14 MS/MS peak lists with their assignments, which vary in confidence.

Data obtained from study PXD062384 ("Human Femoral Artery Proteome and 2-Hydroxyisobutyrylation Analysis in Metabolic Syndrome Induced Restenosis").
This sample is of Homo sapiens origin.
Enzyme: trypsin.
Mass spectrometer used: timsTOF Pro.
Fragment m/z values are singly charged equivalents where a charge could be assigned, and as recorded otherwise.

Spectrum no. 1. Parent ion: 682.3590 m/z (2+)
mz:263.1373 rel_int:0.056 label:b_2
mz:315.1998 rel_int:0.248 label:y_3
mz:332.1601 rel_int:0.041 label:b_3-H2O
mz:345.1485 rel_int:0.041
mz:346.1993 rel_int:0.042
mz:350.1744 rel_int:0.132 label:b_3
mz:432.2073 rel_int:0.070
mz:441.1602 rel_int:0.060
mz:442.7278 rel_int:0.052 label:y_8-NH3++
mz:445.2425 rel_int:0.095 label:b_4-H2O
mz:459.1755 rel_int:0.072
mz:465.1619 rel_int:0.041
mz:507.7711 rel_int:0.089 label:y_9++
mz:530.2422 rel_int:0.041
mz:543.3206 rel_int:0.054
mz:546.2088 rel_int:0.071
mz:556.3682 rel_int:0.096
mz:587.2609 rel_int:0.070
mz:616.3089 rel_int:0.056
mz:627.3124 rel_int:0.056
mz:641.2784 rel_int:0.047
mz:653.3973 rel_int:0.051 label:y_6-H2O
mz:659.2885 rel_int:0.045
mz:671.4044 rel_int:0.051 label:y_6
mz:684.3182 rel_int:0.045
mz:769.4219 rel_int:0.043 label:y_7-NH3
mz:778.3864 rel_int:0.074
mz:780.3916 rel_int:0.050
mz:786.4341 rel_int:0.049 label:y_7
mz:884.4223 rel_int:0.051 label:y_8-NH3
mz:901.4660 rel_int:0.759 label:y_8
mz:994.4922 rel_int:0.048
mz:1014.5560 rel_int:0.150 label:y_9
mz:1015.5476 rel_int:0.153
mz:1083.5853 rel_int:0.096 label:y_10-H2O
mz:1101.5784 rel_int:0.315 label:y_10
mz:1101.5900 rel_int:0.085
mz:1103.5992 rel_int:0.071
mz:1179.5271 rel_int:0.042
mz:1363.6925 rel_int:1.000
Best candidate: VYSLN(+0.98)DDLKPAK
P(correct): 0.98
Other candidates: none close
Mods: deamidation on N5 | Monoisotopic mass: 1362.7031 Da | Intensity explained: 48% | Species: Homo sapiens

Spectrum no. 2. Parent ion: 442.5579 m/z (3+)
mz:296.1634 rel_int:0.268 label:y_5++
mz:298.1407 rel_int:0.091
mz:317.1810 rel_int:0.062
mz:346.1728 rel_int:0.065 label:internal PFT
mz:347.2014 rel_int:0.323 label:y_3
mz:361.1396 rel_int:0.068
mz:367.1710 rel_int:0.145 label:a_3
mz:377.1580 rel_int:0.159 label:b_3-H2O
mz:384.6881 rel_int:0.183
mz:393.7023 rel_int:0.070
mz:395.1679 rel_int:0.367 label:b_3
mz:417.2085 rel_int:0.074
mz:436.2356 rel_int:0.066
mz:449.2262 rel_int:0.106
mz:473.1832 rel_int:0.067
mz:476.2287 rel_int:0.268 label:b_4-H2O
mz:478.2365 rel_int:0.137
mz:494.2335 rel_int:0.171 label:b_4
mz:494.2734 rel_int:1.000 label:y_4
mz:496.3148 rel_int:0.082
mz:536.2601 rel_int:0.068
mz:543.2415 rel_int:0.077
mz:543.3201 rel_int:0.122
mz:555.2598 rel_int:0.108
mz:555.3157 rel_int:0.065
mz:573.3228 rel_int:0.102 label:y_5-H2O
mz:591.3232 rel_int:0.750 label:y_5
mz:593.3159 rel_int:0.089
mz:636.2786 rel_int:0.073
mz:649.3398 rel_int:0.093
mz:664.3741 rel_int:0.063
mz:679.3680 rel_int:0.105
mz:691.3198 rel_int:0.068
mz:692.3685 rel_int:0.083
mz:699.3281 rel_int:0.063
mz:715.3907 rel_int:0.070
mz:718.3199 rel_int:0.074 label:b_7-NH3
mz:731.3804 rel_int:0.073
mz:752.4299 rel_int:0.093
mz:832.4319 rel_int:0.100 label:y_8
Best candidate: EQHVPGSPFTAR
P(correct): 0.90
Other candidates: none close
Mods: none | Monoisotopic mass: 1324.6524 Da | Intensity explained: 62% | Species: Homo sapiens | Specificity: one end was not made by the enzyme

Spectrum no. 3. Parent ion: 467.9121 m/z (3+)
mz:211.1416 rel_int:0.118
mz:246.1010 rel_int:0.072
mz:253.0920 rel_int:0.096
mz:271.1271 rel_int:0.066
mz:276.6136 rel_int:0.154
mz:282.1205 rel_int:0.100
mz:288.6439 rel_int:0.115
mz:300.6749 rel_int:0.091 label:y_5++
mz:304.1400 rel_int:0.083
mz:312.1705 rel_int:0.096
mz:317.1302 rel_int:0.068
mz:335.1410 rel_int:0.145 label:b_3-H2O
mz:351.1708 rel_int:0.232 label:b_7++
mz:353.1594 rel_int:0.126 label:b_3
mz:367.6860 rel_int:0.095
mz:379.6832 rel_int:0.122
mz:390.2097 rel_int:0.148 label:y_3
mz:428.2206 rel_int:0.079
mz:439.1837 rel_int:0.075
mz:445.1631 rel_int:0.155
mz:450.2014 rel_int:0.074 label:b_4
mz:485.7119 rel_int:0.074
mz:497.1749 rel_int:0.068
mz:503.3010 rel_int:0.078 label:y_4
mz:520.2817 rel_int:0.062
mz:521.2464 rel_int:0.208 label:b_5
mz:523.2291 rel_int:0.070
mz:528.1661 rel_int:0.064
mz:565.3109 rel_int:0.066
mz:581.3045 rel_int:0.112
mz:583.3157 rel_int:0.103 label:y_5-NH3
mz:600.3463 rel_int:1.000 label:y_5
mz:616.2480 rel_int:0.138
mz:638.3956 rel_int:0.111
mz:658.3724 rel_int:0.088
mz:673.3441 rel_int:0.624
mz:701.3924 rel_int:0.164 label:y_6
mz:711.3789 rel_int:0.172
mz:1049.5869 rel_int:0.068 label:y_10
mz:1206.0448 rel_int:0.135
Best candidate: HSQPAT(-18.01)PTPLQSR
P(correct): 0.85
Other candidates: none close
Mods: dehydration on T6 | Monoisotopic mass: 1400.7161 Da | Intensity explained: 43% | Species: Homo sapiens

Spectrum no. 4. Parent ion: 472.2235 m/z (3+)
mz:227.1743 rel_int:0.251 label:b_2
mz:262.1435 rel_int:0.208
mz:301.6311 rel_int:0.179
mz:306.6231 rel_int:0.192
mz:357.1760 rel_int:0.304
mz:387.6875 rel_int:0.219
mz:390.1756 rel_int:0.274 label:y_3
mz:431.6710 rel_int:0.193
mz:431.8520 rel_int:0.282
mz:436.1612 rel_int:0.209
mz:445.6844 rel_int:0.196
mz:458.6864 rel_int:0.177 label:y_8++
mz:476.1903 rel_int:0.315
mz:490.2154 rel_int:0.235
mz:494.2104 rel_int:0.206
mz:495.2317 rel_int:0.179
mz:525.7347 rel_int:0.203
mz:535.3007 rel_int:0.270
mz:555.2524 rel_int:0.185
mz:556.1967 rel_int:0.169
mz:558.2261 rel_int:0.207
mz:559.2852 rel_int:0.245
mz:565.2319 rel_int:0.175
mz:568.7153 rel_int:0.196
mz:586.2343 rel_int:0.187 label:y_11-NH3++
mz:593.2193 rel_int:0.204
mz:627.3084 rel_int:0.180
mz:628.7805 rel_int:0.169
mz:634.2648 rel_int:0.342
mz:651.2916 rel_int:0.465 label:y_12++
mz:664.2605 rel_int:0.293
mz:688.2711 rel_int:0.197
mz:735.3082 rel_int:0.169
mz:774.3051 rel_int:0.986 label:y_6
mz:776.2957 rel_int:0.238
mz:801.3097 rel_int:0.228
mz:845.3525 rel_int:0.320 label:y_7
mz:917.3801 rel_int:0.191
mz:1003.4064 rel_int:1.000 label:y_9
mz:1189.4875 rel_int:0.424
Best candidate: LLGQSAASC(+57.02)HHAY
P(correct): 0.99
Other candidates: none close
Mods: carbamidomethylation on C9 | Monoisotopic mass: 1413.6459 Da | Intensity explained: 34% | Species: Homo sapiens | Specificity: one end was not made by the enzyme

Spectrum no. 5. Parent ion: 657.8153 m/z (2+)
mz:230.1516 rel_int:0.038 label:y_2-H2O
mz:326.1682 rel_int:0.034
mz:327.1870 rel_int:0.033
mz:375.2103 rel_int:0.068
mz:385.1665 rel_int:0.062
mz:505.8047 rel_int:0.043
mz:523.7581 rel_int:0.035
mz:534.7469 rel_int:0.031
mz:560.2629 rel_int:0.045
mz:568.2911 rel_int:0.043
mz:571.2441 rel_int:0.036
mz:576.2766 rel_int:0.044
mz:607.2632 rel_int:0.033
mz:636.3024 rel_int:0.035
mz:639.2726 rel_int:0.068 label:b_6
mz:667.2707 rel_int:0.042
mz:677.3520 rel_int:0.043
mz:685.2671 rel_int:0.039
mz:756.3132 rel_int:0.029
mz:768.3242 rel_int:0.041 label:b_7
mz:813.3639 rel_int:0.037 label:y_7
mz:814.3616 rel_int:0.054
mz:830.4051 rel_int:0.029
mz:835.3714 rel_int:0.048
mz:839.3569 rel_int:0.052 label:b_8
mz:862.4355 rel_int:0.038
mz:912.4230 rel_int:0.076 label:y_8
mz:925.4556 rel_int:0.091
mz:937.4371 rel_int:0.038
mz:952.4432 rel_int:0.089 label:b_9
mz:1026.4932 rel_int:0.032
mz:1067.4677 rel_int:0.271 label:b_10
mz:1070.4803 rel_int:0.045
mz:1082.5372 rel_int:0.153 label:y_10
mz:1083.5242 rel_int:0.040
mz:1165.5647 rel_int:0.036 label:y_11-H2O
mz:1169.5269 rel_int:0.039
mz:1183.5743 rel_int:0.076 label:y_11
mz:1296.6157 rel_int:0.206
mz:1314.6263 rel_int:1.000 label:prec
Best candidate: MTGLVDEAIDTK with a sodium ion in place of a proton (+21.982 Da); the site is not settled
P(correct): 0.90
Other candidates: none close
Species: Homo sapiens

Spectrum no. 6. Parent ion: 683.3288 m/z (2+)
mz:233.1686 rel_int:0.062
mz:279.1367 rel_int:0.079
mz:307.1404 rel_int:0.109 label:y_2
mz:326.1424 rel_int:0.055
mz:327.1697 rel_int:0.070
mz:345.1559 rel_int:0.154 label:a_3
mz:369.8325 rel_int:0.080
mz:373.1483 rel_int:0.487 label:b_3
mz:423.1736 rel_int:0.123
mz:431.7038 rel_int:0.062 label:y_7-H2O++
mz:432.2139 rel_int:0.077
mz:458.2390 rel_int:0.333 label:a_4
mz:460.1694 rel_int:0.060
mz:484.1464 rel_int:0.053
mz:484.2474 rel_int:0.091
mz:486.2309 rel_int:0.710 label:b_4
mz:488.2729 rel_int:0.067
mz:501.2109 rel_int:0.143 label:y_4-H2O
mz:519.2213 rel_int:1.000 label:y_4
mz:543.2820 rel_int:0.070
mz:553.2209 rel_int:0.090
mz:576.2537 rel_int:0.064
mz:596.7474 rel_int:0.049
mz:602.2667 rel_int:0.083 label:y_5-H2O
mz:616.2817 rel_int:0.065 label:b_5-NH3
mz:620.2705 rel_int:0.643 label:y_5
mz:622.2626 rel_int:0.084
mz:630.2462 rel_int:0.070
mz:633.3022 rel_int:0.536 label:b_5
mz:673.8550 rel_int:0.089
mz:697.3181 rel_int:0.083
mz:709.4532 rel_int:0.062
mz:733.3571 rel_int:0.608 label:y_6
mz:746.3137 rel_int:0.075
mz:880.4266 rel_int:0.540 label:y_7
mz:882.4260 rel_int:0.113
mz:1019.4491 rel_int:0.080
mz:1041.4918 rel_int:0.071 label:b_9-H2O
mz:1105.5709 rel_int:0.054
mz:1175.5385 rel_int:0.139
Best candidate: (-18.01)-ENFLFLTPDC(+57.02)K
P(correct): 0.75
Other candidates: none close

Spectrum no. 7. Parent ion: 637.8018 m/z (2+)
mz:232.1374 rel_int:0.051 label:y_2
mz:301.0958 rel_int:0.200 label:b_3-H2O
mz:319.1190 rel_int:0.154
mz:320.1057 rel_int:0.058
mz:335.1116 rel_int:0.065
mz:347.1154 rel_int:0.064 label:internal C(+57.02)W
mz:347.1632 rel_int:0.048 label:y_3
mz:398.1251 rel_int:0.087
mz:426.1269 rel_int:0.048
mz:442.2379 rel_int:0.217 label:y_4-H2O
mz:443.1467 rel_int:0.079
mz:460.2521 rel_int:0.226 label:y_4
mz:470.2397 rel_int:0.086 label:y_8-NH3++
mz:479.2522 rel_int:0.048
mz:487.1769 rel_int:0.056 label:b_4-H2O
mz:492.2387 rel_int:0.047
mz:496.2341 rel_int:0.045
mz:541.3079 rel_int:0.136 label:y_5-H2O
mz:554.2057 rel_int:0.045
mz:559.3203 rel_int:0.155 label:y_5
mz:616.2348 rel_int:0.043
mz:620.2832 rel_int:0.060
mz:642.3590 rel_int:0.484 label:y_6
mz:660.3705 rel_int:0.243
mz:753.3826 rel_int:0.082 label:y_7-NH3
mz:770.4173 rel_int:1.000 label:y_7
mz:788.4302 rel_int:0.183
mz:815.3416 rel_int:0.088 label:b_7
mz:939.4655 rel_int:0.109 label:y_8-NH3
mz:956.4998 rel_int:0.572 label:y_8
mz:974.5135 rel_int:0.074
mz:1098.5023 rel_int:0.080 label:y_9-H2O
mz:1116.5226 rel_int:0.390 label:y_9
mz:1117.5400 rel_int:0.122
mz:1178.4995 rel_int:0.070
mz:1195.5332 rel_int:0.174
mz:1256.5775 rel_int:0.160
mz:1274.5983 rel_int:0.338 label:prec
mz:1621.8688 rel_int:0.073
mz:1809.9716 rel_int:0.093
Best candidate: GTC(+57.02)WQT(-18.01)VIDGR
P(correct): 0.85
Other candidates: none close
Mods: carbamidomethylation on C3 and dehydration on T6 | Monoisotopic mass: 1273.5874 Da | Intensity explained: 69% | Species: Homo sapiens

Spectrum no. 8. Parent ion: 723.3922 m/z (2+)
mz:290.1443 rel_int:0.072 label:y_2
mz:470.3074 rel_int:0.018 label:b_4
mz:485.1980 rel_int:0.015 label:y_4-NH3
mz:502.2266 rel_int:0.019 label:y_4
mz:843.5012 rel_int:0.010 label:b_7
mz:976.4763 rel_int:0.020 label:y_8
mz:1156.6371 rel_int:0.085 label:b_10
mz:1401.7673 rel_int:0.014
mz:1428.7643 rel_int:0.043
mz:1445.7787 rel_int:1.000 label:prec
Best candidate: VTLRPYLTPN(+0.98)DR
P(correct): 0.90
Other candidates: none close
Mods: deamidation on N10 | Monoisotopic mass: 1444.7674 Da | Intensity explained: 96% | Species: Homo sapiens

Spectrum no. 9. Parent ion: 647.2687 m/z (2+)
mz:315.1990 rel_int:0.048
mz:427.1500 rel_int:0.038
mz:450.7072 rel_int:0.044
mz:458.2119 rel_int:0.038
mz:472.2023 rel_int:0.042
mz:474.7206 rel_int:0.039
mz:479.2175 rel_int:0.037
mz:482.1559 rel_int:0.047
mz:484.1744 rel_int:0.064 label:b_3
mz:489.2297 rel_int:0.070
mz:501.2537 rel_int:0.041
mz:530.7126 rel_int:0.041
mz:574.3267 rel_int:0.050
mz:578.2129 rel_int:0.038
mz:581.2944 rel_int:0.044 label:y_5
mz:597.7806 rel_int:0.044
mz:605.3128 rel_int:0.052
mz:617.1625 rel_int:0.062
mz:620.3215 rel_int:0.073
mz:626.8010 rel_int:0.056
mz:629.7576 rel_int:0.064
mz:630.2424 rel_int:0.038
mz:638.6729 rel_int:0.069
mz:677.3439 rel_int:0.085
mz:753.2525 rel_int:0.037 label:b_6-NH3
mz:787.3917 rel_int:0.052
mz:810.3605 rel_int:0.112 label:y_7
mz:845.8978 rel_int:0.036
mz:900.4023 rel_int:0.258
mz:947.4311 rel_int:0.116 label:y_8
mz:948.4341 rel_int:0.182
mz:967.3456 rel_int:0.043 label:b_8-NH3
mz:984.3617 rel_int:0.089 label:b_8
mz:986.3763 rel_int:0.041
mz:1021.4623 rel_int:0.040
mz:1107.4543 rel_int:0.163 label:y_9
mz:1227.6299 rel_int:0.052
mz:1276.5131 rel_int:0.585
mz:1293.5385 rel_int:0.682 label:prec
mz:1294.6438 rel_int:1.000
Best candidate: WC(+57.02)HDNGVN(+0.98)YK
P(correct): 0.60
Other candidates: WC(+57.02)HDN(+0.98)GVNYK [0.20]

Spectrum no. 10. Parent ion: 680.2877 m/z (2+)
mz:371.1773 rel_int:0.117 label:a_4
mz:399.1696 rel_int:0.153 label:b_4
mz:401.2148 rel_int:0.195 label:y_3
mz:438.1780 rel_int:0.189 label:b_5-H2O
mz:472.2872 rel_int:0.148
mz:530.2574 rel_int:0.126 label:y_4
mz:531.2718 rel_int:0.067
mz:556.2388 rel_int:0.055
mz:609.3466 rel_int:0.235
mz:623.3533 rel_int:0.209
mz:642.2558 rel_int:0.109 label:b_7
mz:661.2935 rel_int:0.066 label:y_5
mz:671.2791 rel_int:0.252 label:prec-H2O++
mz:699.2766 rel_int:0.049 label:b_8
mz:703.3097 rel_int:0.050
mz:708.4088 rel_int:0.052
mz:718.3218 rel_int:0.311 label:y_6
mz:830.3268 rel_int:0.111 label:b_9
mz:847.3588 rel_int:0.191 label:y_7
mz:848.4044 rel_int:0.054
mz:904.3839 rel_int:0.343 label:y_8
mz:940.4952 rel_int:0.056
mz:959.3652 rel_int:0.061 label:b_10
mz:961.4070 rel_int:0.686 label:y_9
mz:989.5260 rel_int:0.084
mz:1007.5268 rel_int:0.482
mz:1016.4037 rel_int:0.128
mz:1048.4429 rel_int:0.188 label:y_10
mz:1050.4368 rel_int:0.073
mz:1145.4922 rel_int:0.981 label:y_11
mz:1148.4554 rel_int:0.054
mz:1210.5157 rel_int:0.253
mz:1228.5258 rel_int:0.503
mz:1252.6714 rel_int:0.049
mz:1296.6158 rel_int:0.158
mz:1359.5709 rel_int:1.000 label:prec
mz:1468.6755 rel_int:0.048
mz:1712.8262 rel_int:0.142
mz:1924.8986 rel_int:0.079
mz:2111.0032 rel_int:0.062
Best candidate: (+26.02)-MGPSGGEGMEPER
P(correct): 0.75
Other candidates: none close

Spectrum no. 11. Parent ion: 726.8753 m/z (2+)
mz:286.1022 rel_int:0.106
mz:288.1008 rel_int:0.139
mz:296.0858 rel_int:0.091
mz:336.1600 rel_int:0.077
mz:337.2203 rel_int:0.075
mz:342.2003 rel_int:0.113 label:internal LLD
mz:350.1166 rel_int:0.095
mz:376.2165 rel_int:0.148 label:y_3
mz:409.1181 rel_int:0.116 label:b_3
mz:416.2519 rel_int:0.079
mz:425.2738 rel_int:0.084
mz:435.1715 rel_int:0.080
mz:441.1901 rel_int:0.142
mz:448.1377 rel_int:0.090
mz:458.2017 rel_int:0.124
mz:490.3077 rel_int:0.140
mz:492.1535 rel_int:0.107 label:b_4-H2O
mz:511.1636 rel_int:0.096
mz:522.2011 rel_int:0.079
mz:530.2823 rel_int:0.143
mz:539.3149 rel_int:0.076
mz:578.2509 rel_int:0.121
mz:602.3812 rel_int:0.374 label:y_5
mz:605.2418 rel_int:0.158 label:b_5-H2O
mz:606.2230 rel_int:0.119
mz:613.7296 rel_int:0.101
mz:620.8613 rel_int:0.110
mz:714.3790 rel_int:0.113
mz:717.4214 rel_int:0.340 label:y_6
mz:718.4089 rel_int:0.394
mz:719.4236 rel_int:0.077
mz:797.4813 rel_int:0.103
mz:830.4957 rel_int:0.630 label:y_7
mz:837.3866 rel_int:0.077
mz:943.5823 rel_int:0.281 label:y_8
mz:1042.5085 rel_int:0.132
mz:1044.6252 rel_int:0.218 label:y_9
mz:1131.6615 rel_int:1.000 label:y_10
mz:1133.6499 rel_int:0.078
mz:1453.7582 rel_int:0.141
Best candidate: C(+119.00)VSTLLDLIQTK
P(correct): 0.85
Other candidates: none close
Mods: cysteinylation on C1 | Monoisotopic mass: 1451.7364 Da | Intensity explained: 51%

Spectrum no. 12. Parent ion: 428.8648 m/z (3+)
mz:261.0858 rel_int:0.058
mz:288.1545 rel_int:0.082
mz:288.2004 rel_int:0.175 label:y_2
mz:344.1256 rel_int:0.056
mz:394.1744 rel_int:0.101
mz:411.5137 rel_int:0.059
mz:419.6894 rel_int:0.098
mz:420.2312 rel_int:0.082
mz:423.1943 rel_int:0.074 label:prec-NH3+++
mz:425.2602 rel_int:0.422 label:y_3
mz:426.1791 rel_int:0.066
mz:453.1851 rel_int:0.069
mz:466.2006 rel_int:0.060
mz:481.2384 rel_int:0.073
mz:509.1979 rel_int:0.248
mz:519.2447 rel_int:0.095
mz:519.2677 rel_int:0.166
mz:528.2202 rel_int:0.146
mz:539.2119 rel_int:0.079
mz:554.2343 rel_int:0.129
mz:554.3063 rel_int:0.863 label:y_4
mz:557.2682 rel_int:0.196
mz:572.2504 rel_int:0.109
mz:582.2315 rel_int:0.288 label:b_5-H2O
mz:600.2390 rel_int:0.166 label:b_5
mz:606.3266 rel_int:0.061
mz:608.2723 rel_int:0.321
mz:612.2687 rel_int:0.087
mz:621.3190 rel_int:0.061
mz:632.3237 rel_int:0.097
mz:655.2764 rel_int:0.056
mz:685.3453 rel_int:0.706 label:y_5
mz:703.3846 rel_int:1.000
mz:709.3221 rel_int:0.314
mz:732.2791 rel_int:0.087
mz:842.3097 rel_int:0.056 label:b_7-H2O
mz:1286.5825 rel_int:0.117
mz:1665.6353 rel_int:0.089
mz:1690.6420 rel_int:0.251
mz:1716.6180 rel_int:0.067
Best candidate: HTN(-17.03)YTMEHIR
P(correct): 0.35
Other candidates: none close

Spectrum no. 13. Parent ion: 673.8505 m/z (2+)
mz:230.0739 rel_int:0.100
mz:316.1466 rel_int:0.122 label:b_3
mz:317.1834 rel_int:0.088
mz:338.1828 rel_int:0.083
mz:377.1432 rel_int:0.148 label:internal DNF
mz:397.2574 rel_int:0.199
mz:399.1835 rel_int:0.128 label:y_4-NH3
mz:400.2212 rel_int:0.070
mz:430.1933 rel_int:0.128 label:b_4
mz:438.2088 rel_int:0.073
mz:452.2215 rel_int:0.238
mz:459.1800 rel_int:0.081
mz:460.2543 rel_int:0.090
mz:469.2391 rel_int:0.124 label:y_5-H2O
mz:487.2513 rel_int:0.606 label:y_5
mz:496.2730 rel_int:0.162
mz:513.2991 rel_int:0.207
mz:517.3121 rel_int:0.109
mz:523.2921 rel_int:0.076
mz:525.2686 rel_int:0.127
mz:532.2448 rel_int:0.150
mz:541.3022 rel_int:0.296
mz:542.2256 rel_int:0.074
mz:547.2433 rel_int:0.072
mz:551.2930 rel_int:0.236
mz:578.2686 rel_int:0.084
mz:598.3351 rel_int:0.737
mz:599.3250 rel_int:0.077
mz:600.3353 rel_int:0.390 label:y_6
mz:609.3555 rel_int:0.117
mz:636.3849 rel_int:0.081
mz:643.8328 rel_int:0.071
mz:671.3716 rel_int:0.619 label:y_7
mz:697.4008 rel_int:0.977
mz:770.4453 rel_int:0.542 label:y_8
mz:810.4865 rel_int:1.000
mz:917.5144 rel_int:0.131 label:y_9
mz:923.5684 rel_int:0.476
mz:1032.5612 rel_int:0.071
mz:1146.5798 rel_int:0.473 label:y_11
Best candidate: TVDNFVALAT(-18.01)GEK
P(correct): 0.55
Other candidates: TVDNFVALATGE(-18.01)K [0.30]
Species: Homo sapiens

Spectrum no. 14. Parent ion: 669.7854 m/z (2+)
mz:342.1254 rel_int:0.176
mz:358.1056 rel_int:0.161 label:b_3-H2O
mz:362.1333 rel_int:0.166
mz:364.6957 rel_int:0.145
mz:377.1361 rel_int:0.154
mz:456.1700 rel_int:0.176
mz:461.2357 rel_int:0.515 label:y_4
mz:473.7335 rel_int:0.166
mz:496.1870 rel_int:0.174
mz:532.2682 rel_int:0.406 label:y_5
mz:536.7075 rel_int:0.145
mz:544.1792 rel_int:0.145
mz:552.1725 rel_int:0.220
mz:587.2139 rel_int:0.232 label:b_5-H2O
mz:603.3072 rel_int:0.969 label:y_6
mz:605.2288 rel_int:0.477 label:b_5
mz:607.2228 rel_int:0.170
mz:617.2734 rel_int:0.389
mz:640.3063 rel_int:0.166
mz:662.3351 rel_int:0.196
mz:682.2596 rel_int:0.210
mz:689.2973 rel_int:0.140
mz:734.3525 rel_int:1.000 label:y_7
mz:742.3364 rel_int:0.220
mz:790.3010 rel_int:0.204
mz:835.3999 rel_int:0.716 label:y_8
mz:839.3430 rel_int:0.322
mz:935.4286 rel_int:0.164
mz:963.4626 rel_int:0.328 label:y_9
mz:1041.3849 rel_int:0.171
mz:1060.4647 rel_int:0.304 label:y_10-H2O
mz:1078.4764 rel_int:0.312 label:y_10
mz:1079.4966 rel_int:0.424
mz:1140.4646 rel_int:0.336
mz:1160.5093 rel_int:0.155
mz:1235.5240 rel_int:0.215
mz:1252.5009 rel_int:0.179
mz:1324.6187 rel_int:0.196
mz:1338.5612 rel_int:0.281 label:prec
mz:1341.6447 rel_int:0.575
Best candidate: EMDQTMAAN(+0.98)AQK
P(correct): 0.55
Other candidates: EMDQTMAANAQ(+0.98)K [0.40]
Species: Homo sapiens